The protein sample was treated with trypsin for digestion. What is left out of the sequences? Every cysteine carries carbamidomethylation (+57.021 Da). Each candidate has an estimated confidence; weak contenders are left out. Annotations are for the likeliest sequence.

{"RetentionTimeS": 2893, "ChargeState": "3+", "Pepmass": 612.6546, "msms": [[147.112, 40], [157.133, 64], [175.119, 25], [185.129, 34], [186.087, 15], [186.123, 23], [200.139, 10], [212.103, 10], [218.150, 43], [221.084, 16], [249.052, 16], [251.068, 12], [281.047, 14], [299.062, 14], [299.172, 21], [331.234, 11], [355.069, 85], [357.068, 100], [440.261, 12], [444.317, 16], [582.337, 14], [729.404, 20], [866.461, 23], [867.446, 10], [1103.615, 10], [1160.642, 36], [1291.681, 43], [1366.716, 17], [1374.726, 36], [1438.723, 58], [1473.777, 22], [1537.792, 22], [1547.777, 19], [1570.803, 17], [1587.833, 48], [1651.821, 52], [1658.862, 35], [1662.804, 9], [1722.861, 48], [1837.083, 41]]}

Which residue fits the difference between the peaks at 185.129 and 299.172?
The gap comes to 114.043. The residue that fits is asparagine (N), residue mass 114.043.

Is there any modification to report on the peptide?
Affirmative: oxidation on M5.

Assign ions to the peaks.
147.112 y1, 218.150 y2, 331.234 y3, 444.317 y4, 1103.615 y9, 1160.642 y10, 1291.681 y11, 1438.723 y12, 1537.792 y13, 1651.821 y14, 1722.861 y15, 185.129 b2, 299.172 b3, 200.139 y2-H2O, 1374.726 y12-CH4SO, 1587.833 y14-CH4SO, 1658.862 y15-CH4SO, 157.133 a2, 186.087 int. AN

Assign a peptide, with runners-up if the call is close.
LANVM(+15.99)MGPYRQDLLAK - 0.95

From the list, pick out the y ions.
y1, y2, y3, y4, y9, y10, y11, y12, y13, y14 and y15.